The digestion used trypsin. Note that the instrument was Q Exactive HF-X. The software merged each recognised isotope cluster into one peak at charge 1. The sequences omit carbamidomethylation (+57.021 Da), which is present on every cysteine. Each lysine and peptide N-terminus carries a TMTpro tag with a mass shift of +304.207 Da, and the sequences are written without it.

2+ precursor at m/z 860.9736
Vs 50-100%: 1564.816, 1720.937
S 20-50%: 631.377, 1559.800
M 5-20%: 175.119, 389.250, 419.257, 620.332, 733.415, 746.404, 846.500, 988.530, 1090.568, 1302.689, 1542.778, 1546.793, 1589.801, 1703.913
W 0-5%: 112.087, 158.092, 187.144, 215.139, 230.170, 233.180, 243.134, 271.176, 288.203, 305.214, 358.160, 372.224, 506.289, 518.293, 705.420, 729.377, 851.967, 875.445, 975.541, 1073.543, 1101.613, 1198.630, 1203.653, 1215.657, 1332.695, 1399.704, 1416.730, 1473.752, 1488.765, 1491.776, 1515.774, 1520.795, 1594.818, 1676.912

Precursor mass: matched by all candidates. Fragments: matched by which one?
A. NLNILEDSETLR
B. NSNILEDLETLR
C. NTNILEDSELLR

B
Totals of matched b and y ions: 8 for A, 20 for B and 4 for C.

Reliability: 0.99
Interpreted peaks: 175.119 = y1 | 288.203 = y2 | 389.250 = y3 | 518.293 = y4 | 631.377 = y5 | 746.404 = y6 | 875.445 = y7 | 988.530 = y8 | 1101.613 = y9 | 1215.657 = y10 | 1302.689 = y11 | 419.257 = b1 | 506.289 = b2 | 620.332 = b3 | 733.415 = b4 | 846.500 = b5 | 975.541 = b6 | 1090.568 = b7 | 1203.653 = b8 | 1332.695 = b9 | 158.092 = y1-NH3 | 271.176 = y2-NH3 | 372.224 = y3-NH3 | 729.377 = y6-NH3 | 1198.630 = y10-NH3 | 1073.543 = b7-NH3 | 705.420 = a4 | 851.967 = precursor-H2O^2+ | 1720.937 = precursor | 358.160 = int(LED) | 112.087 = imm. R-NH3 | 305.214 = tag ion